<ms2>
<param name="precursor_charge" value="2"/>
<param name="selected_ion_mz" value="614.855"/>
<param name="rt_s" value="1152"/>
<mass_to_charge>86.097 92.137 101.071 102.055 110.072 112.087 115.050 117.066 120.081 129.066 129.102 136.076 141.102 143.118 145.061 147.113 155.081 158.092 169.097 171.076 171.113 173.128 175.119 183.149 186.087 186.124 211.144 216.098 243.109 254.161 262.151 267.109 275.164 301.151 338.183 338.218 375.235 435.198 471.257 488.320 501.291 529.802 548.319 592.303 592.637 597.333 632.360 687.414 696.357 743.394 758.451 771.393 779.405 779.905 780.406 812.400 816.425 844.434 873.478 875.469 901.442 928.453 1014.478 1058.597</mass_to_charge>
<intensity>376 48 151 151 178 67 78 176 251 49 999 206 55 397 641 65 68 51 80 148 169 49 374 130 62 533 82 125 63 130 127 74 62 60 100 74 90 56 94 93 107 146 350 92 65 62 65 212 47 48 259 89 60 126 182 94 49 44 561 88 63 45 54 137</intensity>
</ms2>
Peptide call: GLGKDAAQIISR
Confidence: confident
PTMs: none; Molecular formula: C52H93N17O17; Share of listed intensity explained: 36%; Cleavages seen: 9 of 11; Protein's organism: Roseburia intestinalis; Cleavage: one end was not made by the enzyme
Peak labels: 86.10 is imm. L/I, 101.07 is imm. Q, 112.09 is imm. R-NH3, 143.12 is a2, 158.09 is y1-NH3, 171.11 is b2, 175.12 is y1, 262.15 is y2, 301.15 is internal GKD, 338.22 is b4-H2O, 375.24 is y3, 471.26 is b5, 488.32 is y4, 501.29 is y9++, 529.80 is y10++, 687.41 is y6, 758.45 is y7, 873.48 is y8, 1058.60 is y10

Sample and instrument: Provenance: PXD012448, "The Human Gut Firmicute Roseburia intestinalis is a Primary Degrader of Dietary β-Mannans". Taxon: Roseburia intestinalis L1-82. The proteins underwent trypsin digestion. Fragmentation: HCD; instrument: Q Exactive.